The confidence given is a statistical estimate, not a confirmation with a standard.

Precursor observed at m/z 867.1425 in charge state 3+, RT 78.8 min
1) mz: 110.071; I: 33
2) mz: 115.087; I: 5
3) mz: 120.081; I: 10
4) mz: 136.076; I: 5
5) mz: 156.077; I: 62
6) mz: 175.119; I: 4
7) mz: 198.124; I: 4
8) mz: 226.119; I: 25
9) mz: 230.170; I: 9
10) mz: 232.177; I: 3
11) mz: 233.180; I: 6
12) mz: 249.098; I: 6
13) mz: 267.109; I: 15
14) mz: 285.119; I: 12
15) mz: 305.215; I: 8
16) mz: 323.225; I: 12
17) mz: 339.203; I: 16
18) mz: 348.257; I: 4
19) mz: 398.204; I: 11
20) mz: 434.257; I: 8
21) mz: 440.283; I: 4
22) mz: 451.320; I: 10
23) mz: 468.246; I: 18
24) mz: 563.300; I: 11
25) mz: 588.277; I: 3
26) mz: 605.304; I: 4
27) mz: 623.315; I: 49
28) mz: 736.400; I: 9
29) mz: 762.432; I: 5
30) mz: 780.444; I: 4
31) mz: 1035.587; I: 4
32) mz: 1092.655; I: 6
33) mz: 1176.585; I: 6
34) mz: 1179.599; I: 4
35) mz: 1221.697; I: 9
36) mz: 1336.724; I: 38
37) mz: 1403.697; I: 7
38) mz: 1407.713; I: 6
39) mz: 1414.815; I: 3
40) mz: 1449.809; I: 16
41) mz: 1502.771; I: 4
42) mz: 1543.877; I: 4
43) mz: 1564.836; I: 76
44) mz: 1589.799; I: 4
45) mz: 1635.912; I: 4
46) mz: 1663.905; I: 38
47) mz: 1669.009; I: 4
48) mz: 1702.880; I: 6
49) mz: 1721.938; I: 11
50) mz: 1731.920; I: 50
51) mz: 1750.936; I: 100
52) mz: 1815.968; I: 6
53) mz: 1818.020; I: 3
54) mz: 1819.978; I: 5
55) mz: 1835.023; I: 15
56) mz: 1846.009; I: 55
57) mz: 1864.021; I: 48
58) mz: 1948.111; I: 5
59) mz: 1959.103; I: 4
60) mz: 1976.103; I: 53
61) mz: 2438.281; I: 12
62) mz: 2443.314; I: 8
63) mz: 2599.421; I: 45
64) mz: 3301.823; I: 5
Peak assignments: 156.077 [y_1+ +H]; 285.119 [y_2+ +E]; 398.204 [y_3+ +L]; 623.315 [y_5+ +PQ]; 736.400 [y_6+ +L]; 1035.587 [y_9+ +VSI]; 434.257 [b_1+ +(+304.21)-E]; 563.300 [b_2+ +E]; 1092.655 [b_4+ +PK(+304.21)]; 1221.697 [b_5+ +E]; 1336.724 [b_6+ +D]; 1449.809 [b_7+ +I]; 1564.836 [b_8+ +D]; 1663.905 [b_9+ +V]; 1750.936 [b_10+ +S]; 1864.021 [b_11+ +I]; 267.109 [y_2-H2O+]; 605.304 [y_5-H2O+]; 1846.009 [b_11-H2O+]; 1959.103 [b_12-H2O+]; 1635.912 [a_9+]; 2599.421 [precursor+]; 198.124 [internal-PQ-CO]; 226.119 [internal-PQ]; 339.203 [internal-LPQ]; 468.246 [internal-PQLE]; 110.071 [immonium H]; 305.215 [whole tag]
Proposed peptide: (+304.21)-EEPK(+304.21)EDIDVSILPQLEH
Est. probability: 99%
PTMs: a TMTpro tag on the N-terminus and a TMTpro tag on K4 | Formula: C103[13C]14H189N23[15N]4O38 | Calculated mass: 2598.4038 Da | Bonds covered: 14 of 16 | Cleavage: one end was not made by the enzyme | Order not shown by the fragments: P3-K4, P13-Q14

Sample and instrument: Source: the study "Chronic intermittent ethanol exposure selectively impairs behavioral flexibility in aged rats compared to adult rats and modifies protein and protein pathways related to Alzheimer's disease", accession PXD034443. This sample is of Rattus norvegicus origin. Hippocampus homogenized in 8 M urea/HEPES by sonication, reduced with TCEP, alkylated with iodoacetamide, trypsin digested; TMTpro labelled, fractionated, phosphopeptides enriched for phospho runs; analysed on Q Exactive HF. Sample details: material: hippocampus; time: aged (70 weeks old at start); tmt mix: ethanol gavage and water gavage rats; fraction: 15. Proteolysis: trypsin. Instrument used: Q Exactive HF.